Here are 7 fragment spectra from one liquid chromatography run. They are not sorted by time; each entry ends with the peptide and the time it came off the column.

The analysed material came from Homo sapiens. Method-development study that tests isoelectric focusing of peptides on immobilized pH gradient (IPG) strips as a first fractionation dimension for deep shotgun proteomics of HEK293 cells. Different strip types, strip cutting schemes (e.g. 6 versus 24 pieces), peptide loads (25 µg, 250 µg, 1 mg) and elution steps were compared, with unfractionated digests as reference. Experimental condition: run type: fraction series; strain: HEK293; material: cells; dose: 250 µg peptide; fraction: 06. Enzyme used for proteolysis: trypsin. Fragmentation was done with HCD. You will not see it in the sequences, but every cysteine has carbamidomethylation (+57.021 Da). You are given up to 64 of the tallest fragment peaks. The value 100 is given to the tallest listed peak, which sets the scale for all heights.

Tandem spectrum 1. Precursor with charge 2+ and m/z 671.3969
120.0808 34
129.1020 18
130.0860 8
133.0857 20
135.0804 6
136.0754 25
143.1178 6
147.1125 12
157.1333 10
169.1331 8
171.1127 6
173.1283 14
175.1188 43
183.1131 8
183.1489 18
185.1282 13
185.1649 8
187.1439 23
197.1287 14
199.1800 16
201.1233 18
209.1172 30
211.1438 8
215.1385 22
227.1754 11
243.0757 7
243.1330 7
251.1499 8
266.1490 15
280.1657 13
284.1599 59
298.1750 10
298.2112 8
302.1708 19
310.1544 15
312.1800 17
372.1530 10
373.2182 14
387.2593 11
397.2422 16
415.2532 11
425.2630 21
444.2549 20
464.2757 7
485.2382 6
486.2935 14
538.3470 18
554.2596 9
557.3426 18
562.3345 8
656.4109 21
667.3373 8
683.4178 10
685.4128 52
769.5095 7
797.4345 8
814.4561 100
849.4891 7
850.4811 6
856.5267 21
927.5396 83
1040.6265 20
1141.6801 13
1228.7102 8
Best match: LSTLIEFLLHR
Confidence: confident
Could also be: none found
Peak assignments:
120.0808 34 imm(F)
129.1020 18 none
130.0860 8 none
133.0857 20 none
135.0804 6 none
136.0754 25 none
143.1178 6 none
147.1125 12 none
157.1333 10 none
169.1331 8 none
171.1127 6 none
173.1283 14 a2
175.1188 43 y1
183.1131 8 b2-H2O
183.1489 18 none
185.1282 13 none
185.1649 8 none
187.1439 23 internal-TL-CO
197.1287 14 internal-TL-H2O
199.1800 16 internal-LI-CO
201.1233 18 b2
209.1172 30 none
211.1438 8 none
215.1385 22 internal-TL
227.1754 11 internal-LI
243.0757 7 none
243.1330 7 internal-IE
251.1499 8 internal-LH
266.1490 15 none
280.1657 13 none
284.1599 59 b3-H2O
298.1750 10 none
298.2112 8 none
302.1708 19 b3
310.1544 15 none
312.1800 17 y2
372.1530 10 none
373.2182 14 none
387.2593 11 a4
397.2422 16 b4-H2O
415.2532 11 b4
425.2630 21 y3
444.2549 20 none
464.2757 7 y7++
485.2382 6 none
486.2935 14 none
538.3470 18 y4
554.2596 9 none
557.3426 18 none
562.3345 8 y9-H2O++
656.4109 21 none
667.3373 8 none
683.4178 10 none
685.4128 52 y5
769.5095 7 none
797.4345 8 y6-NH3
814.4561 100 y6
849.4891 7 none
850.4811 6 none
856.5267 21 none
927.5396 83 y7
1040.6265 20 y8
1141.6801 13 y9
1228.7102 8 y10
Elution time: 190.8 minutes

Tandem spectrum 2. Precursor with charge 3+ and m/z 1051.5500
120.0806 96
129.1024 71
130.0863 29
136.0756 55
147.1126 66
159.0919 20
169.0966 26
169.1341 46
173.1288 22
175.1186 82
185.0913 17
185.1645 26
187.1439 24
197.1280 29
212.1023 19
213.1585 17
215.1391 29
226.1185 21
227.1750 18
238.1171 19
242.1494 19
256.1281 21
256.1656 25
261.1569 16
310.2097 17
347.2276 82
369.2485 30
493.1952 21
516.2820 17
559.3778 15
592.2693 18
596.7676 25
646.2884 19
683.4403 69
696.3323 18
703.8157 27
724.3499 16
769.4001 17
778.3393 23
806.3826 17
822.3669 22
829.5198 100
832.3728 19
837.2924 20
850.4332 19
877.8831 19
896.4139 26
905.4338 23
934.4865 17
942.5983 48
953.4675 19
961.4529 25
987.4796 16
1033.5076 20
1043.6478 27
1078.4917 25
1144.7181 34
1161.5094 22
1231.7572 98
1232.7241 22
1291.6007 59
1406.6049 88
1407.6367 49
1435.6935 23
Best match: MSHHVWTAQNVDPASFLSTTLGNVLVTVK
Confidence: probable
Could also be: none found
Peak assignments:
120.0806 96 imm(F)
129.1024 71 y1-H2O
130.0863 29 y1-NH3
136.0756 55 none
147.1126 66 y1
159.0919 20 imm(W)
169.0966 26 internal-PA
169.1341 46 none
173.1288 22 none
175.1186 82 none
185.0913 17 none
185.1645 26 internal-VL-CO
187.1439 24 none
197.1280 29 none
212.1023 19 none
213.1585 17 internal-VL
215.1391 29 y4-NH3++
226.1185 21 none
227.1750 18 none
238.1171 19 internal-PAS-H2O
242.1494 19 none
256.1281 21 internal-PAS
256.1656 25 none
261.1569 16 internal-FL
310.2097 17 none
347.2276 82 y3
369.2485 30 none
493.1952 21 b4
516.2820 17 internal-PASFL
559.3778 15 y5
592.2693 18 b5
596.7676 25 b10++
646.2884 19 none
683.4403 69 none
696.3323 18 none
703.8157 27 b12++
724.3499 16 none
769.4001 17 none
778.3393 23 b6
806.3826 17 none
822.3669 22 b15-H2O++
829.5198 100 y8
832.3728 19 none
837.2924 20 none
850.4332 19 none
877.8831 19 none
896.4139 26 b16-NH3++
905.4338 23 none
934.4865 17 none
942.5983 48 y9
953.4675 19 none
961.4529 25 b17++
987.4796 16 none
1033.5076 20 none
1043.6478 27 y10
1078.4917 25 b9
1144.7181 34 none
1161.5094 22 none
1231.7572 98 none
1232.7241 22 none
1291.6007 59 b11
1406.6049 88 b12
1407.6367 49 none
1435.6935 23 none
Elution time: 200.4 minutes

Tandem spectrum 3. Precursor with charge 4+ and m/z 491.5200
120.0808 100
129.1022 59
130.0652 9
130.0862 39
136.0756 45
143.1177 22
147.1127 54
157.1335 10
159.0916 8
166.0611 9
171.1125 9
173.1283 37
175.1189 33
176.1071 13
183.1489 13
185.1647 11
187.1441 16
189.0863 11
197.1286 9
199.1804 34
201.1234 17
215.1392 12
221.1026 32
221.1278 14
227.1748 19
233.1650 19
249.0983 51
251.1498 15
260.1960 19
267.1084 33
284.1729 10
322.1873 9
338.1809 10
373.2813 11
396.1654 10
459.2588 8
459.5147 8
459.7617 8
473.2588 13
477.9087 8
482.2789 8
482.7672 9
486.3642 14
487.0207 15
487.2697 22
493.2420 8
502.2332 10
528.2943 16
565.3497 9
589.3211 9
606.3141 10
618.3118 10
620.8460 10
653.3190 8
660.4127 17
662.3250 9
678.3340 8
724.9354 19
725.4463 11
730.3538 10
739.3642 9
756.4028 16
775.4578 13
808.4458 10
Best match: EHFTEGSRPVLSHLLLK
Confidence: confident
Could also be: none found
Peak assignments:
120.0808 100 imm(F)
129.1022 59 y1-H2O
130.0652 9 none
130.0862 39 y1-NH3
136.0756 45 none
143.1177 22 none
147.1127 54 y1
157.1335 10 none
159.0916 8 none
166.0611 9 none
171.1125 9 none
173.1283 37 internal-LS-CO
175.1189 33 none
176.1071 13 none
183.1489 13 none
185.1647 11 none
187.1441 16 y3++
189.0863 11 none
197.1286 9 internal-PV
199.1804 34 internal-LL-CO
201.1234 17 internal-LS
215.1392 12 none
221.1026 32 none
221.1278 14 none
227.1748 19 internal-LL
233.1650 19 none
249.0983 51 b2-H2O
251.1498 15 internal-HL
260.1960 19 y2
267.1084 33 b2
284.1729 10 none
322.1873 9 none
338.1809 10 internal-LSH
373.2813 11 y3
396.1654 10 b3-H2O
459.2588 8 none
459.5147 8 none
459.7617 8 none
473.2588 13 none
477.9087 8 none
482.2789 8 none
482.7672 9 none
486.3642 14 y4
487.0207 15 precursor-H2O++++
487.2697 22 precursor-NH3++++
493.2420 8 b13+++
502.2332 10 none
528.2943 16 none
565.3497 9 none
589.3211 9 none
606.3141 10 none
618.3118 10 b11-H2O++
620.8460 10 none
653.3190 8 none
660.4127 17 y12++
662.3250 9 b12-NH3++
678.3340 8 none
724.9354 19 y13++
725.4463 11 none
730.3538 10 b13-H2O++
739.3642 9 b13++
756.4028 16 none
775.4578 13 y14++
808.4458 10 none
Elution time: 103.4 minutes

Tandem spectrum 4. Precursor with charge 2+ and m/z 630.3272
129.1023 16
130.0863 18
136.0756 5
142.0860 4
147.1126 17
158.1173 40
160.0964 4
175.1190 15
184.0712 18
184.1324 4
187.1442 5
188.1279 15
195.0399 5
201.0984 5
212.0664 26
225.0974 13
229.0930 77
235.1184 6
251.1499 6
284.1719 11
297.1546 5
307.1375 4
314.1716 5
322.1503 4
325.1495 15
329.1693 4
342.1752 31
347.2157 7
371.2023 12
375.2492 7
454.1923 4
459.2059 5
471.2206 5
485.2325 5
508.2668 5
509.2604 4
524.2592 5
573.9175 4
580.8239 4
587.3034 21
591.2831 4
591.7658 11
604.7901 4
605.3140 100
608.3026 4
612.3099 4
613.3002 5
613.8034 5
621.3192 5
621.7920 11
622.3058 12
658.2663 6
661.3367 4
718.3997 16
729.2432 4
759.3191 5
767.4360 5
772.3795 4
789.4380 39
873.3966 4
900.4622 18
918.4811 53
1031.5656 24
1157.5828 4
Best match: NNLEALPHSHK
Confidence: confident
Could also be: none found
Peak assignments:
129.1023 16 y1-H2O
130.0863 18 y1-NH3
136.0756 5 none
142.0860 4 none
147.1126 17 y1
158.1173 40 none
160.0964 4 none
175.1190 15 none
184.0712 18 none
184.1324 4 none
187.1442 5 none
188.1279 15 none
195.0399 5 none
201.0984 5 a2
212.0664 26 b2-NH3
225.0974 13 internal-HS
229.0930 77 b2
235.1184 6 internal-PH
251.1499 6 none
284.1719 11 y2
297.1546 5 none
307.1375 4 none
314.1716 5 internal-LEA
322.1503 4 internal-PHS
325.1495 15 b3-NH3
329.1693 4 none
342.1752 31 b3
347.2157 7 none
371.2023 12 y3
375.2492 7 none
454.1923 4 b4-NH3
459.2059 5 none
471.2206 5 b4
485.2325 5 none
508.2668 5 y4
509.2604 4 none
524.2592 5 none
573.9175 4 none
580.8239 4 none
587.3034 21 y5-H2O
591.2831 4 none
591.7658 11 none
604.7901 4 none
605.3140 100 y5
608.3026 4 none
612.3099 4 none
613.3002 5 none
613.8034 5 none
621.3192 5 precursor-H2O++
621.7920 11 none
622.3058 12 none
658.2663 6 none
661.3367 4 none
718.3997 16 y6
729.2432 4 none
759.3191 5 none
767.4360 5 none
772.3795 4 none
789.4380 39 y7
873.3966 4 none
900.4622 18 y8-H2O
918.4811 53 y8
1031.5656 24 y9
1157.5828 4 none
Elution time: 37.2 minutes

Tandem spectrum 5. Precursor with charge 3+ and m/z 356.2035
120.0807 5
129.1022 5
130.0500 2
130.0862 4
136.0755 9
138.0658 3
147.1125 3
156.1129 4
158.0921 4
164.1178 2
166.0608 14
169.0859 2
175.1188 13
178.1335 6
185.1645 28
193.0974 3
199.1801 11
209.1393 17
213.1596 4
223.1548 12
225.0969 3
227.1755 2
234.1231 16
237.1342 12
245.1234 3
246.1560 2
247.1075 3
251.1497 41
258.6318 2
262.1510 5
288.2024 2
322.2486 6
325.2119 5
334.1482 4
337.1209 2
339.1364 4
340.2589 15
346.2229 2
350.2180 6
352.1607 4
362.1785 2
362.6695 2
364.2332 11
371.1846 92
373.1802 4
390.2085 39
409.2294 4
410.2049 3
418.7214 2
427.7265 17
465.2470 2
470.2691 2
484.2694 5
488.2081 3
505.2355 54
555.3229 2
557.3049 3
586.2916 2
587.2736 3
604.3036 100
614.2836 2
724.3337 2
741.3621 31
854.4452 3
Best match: VILHVDQSR
Confidence: confident
Could also be: none found
Peak assignments:
120.0807 5 none
129.1022 5 none
130.0500 2 none
130.0862 4 none
136.0755 9 none
138.0658 3 none
147.1125 3 none
156.1129 4 none
158.0921 4 y1-NH3
164.1178 2 none
166.0608 14 none
169.0859 2 none
175.1188 13 y1
178.1335 6 none
185.1645 28 a2
193.0974 3 none
199.1801 11 internal-IL-CO
209.1393 17 internal-HV-CO
213.1596 4 b2
223.1548 12 internal-LH-CO
225.0969 3 none
227.1755 2 internal-IL
234.1231 16 none
237.1342 12 internal-HV
245.1234 3 y2-NH3
246.1560 2 none
247.1075 3 none
251.1497 41 internal-LH
258.6318 2 none
262.1510 5 y2
288.2024 2 none
322.2486 6 none
325.2119 5 none
334.1482 4 none
337.1209 2 none
339.1364 4 none
340.2589 15 none
346.2229 2 none
350.2180 6 internal-LHV
352.1607 4 internal-HVD
362.1785 2 y6-H2O++
362.6695 2 y6-NH3++
364.2332 11 internal-ILH
371.1846 92 y6++
373.1802 4 y3-NH3
390.2085 39 y3
409.2294 4 none
410.2049 3 none
418.7214 2 y7-H2O++
427.7265 17 y7++
465.2470 2 internal-LHVD
470.2691 2 none
484.2694 5 y8++
488.2081 3 y4-NH3
505.2355 54 y4
555.3229 2 none
557.3049 3 none
586.2916 2 y5-H2O
587.2736 3 y5-NH3
604.3036 100 y5
614.2836 2 none
724.3337 2 y6-NH3
741.3621 31 y6
854.4452 3 y7
Elution time: 48.1 minutes

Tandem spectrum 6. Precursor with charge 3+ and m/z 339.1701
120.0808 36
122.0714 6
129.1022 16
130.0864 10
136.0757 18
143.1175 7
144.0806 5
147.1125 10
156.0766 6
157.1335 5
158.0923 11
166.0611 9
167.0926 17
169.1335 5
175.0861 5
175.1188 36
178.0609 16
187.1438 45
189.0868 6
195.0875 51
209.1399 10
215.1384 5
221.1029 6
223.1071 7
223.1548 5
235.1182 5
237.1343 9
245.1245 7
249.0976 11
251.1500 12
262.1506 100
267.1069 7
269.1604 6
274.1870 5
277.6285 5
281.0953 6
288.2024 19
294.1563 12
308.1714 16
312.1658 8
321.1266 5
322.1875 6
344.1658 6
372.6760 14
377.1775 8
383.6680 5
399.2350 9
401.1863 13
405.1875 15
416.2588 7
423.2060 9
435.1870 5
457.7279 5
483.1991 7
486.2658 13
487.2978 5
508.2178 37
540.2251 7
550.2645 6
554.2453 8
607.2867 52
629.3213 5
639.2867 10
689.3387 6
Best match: TLGHVMDSR
Confidence: confident
Could also be: none found
Peak assignments:
120.0808 36 none
122.0714 6 none
129.1022 16 none
130.0864 10 none
136.0757 18 none
143.1175 7 none
144.0806 5 none
147.1125 10 none
156.0766 6 none
157.1335 5 none
158.0923 11 y1-NH3
166.0611 9 none
167.0926 17 none
169.1335 5 none
175.0861 5 none
175.1188 36 y1
178.0609 16 none
187.1438 45 a2
189.0868 6 none
195.0875 51 none
209.1399 10 none
215.1384 5 b2
221.1029 6 none
223.1071 7 none
223.1548 5 none
235.1182 5 none
237.1343 9 none
245.1245 7 y2-NH3
249.0976 11 none
251.1500 12 none
262.1506 100 y2
267.1069 7 none
269.1604 6 none
274.1870 5 none
277.6285 5 none
281.0953 6 none
288.2024 19 none
294.1563 12 internal-GHV
308.1714 16 internal-LGH
312.1658 8 none
321.1266 5 none
322.1875 6 none
344.1658 6 none
372.6760 14 y6++
377.1775 8 y3
383.6680 5 none
399.2350 9 none
401.1863 13 y7++
405.1875 15 none
416.2588 7 none
423.2060 9 none
435.1870 5 none
457.7279 5 y8++
483.1991 7 internal-HVMD
486.2658 13 none
487.2978 5 none
508.2178 37 y4
540.2251 7 none
550.2645 6 none
554.2453 8 none
607.2867 52 y5
629.3213 5 none
639.2867 10 none
689.3387 6 none
Elution time: 40.8 minutes

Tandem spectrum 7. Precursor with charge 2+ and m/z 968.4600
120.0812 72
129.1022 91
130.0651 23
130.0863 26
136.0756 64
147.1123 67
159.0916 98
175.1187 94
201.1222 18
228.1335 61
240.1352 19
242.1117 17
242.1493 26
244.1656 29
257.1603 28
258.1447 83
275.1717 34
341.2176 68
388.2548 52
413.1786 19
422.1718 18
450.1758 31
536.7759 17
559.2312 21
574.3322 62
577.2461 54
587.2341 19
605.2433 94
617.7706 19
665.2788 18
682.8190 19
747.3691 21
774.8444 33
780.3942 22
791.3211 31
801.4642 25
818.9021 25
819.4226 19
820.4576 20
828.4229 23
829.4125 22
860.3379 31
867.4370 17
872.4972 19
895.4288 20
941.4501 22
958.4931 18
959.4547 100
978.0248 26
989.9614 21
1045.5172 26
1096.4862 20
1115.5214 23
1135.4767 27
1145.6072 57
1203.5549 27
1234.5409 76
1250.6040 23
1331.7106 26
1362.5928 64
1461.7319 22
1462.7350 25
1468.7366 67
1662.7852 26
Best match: ENSHHWSWAVQWLQK
Confidence: confident
Could also be: none found
Peak assignments:
120.0812 72 none
129.1022 91 y1-H2O
130.0651 23 none
130.0863 26 y1-NH3
136.0756 64 none
147.1123 67 y1
159.0916 98 imm(W)
175.1187 94 none
201.1222 18 none
228.1335 61 internal-VQ
240.1352 19 none
242.1117 17 none
242.1493 26 internal-LQ
244.1656 29 none
257.1603 28 y2-H2O
258.1447 83 y2-NH3
275.1717 34 y2
341.2176 68 none
388.2548 52 y3
413.1786 19 none
422.1718 18 none
450.1758 31 b4-H2O
536.7759 17 none
559.2312 21 b9-H2O++
574.3322 62 y4
577.2461 54 a5
587.2341 19 b5-H2O
605.2433 94 b5
617.7706 19 b10++
665.2788 18 none
682.8190 19 none
747.3691 21 none
774.8444 33 b12++
780.3942 22 none
791.3211 31 b6
801.4642 25 y6
818.9021 25 none
819.4226 19 none
820.4576 20 none
828.4229 23 none
829.4125 22 none
860.3379 31 b7-H2O
867.4370 17 none
872.4972 19 y7
895.4288 20 none
941.4501 22 none
958.4931 18 none
959.4547 100 precursor-H2O++
978.0248 26 none
989.9614 21 none
1045.5172 26 none
1096.4862 20 none
1115.5214 23 none
1135.4767 27 b9
1145.6072 57 y9
1203.5549 27 none
1234.5409 76 b10
1250.6040 23 none
1331.7106 26 y10
1362.5928 64 b11
1461.7319 22 none
1462.7350 25 none
1468.7366 67 y11
1662.7852 26 none
Elution time: 135.0 minutes